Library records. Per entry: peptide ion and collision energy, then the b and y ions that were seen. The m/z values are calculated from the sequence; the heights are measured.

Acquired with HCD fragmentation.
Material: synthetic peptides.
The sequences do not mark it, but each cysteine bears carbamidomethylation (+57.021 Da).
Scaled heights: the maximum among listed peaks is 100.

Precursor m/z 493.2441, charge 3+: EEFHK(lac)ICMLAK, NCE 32
-----
x=147.113 y=88 y1
x=166.121 y=5 y3++
x=218.150 y=100 y2
x=259.092 y=13 b2
x=331.234 y=61 y3
x=372.172 y=2 b5++
x=406.161 y=7 b3
x=462.274 y=71 y4
x=574.249 y=1 b8++
x=856.420 y=5 b6
-----

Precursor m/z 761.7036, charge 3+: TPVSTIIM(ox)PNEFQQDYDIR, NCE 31
-----
x=175.119 y=99 y1
x=199.108 y=38 b2
x=288.203 y=100 y2
x=298.176 y=31 b3
x=385.208 y=19 b4
x=403.230 y=38 y3
x=405.193 y=11 y6++
x=486.256 y=29 b5
x=599.340 y=24 b6
x=681.320 y=41 y5
x=712.424 y=30 b7
x=712.826 y=29 y11++
x=809.379 y=56 y6
x=859.459 y=31 b8
x=937.437 y=64 y7
x=993.467 y=23 y16++
x=1084.506 y=36 y8
x=1199.598 y=11 b11
x=1213.548 y=11 y9
x=1327.591 y=2 y10
x=1424.644 y=20 y11
-----

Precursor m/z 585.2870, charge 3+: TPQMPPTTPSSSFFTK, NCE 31
-----
x=147.113 y=51 y1
x=199.108 y=100 b2
x=248.160 y=6 y2
x=315.168 y=5 y5++
x=327.166 y=4 b3
x=395.229 y=2 y3
x=450.727 y=9 y8++
x=458.207 y=9 b4
x=542.297 y=1 y4
x=555.260 y=3 b5
x=716.361 y=3 y6
x=753.360 y=7 b7
x=803.393 y=12 y7
-----

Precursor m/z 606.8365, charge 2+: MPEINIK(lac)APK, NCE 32
-----
x=147.113 y=29 y1
x=229.101 y=27 b2
x=244.166 y=41 y2
x=315.203 y=27 y3
x=358.143 y=40 b3
x=449.739 y=1 b7++
x=471.227 y=9 b4
x=485.257 y=2 b8++
x=515.319 y=18 y4
x=541.316 y=100 y9++
x=585.270 y=6 b5
x=628.403 y=9 y5
x=698.354 y=2 b6
x=742.446 y=40 y6
x=855.530 y=42 y7
x=898.470 y=5 b7
x=969.507 y=4 b8
x=984.572 y=43 y8
x=1081.625 y=40 y9
-----

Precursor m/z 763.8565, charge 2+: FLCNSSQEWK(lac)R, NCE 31
-----
x=175.119 y=100 y1
x=261.160 y=60 b2
x=375.235 y=41 y2
x=453.227 y=3 y6++
x=561.314 y=35 y3
x=690.357 y=30 y4
x=709.297 y=1 b6
x=818.416 y=43 y5
x=905.448 y=36 y6
x=992.480 y=47 y7
x=1106.522 y=66 y8
-----

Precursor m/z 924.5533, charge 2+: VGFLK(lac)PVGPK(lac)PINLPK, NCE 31
-----
x=147.113 y=8 y1
x=157.097 y=4 b2
x=244.166 y=14 y2
x=304.166 y=47 b3
x=357.250 y=1 y3
x=417.250 y=22 b4
x=471.293 y=7 y4
x=484.284 y=1 b9++
x=489.803 y=3 y8++
x=584.342 y=1 b10++
x=616.374 y=1 y11++
x=617.366 y=12 b5
x=681.429 y=29 y6
x=689.411 y=1 b12++
x=714.419 y=2 b6
x=716.432 y=6 y12++
x=813.487 y=1 b7
x=846.508 y=1 y14++
x=881.545 y=3 y7
x=967.561 y=1 b9
x=978.598 y=14 y8
x=1035.620 y=24 y9
x=1134.688 y=5 y10
x=1167.677 y=1 b10
x=1231.741 y=100 y11
x=1431.857 y=6 y12
x=1604.941 y=1 b14
-----

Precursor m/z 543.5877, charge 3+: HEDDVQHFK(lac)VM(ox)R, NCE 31
-----
x=134.058 y=1 b2++
x=175.119 y=45 y1
x=267.109 y=76 b2
x=298.619 y=4 b5++
x=311.173 y=4 y4++
x=322.154 y=8 y2
x=362.648 y=4 b6++
x=382.136 y=18 b3
x=384.707 y=9 y5++
x=431.178 y=69 b7++
x=453.237 y=41 y6++
x=497.163 y=77 b4
x=504.712 y=14 b8++
x=566.800 y=15 y8++
x=596.231 y=62 b5
x=604.770 y=29 b9++
x=621.339 y=35 y4
x=624.314 y=6 y9++
x=654.304 y=10 b10++
x=681.827 y=30 y10++
x=724.290 y=100 b6
x=727.822 y=4 b11++
x=746.348 y=29 y11++
x=768.407 y=42 y5
x=861.349 y=9 b7
x=905.466 y=25 y6
x=1008.417 y=5 b8
x=1033.525 y=3 y7
x=1132.593 y=1 y8
x=1362.647 y=1 y10
-----

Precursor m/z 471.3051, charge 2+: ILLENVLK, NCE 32
-----
x=147.113 y=9 y1
x=227.175 y=33 b2
x=237.158 y=1 y4++
x=260.197 y=8 y2
x=340.259 y=1 b3
x=359.265 y=5 y3
x=414.763 y=1 y7++
x=469.302 y=1 b4
x=473.308 y=7 y4
x=602.351 y=20 y5
x=715.435 y=100 y6
x=828.519 y=38 y7
-----